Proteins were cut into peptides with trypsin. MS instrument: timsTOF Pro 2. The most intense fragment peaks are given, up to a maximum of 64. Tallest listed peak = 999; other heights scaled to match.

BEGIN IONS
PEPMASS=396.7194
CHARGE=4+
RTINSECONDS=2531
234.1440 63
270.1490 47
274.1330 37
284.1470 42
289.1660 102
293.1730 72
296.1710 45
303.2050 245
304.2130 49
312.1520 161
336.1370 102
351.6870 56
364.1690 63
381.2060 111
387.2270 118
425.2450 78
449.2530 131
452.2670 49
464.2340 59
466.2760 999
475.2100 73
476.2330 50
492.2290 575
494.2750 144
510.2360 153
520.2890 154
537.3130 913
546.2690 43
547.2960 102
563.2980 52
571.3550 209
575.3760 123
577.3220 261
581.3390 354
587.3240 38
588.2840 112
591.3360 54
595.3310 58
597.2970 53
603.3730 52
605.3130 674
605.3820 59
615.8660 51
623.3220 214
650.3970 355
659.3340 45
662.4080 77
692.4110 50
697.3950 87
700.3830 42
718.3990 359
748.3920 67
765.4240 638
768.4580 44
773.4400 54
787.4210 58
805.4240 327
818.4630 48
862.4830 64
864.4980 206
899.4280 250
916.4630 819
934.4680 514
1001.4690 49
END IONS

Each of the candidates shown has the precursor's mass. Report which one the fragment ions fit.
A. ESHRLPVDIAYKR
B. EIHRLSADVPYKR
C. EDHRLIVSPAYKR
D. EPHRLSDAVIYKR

ESHRLPVDIAYKR, choice A.

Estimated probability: 0.99
Annotation: 466.2760 y3 | 537.3130 y4 | 650.3970 y5 | 765.4240 y6 | 864.4980 y7 | 615.8660 y10^2+ | 510.2360 b4 | 623.3220 b5 | 934.4680 b8 | 449.2530 y3-17 | 520.2890 y4-17 | 748.3920 y6-17 | 492.2290 b4-18 | 605.3130 b5-18 | 351.6870 b6-18^2+ | 916.4630 b8-18 | 595.3310 a5 | 312.1520 PVD internal | 659.3340 PVDIAY internal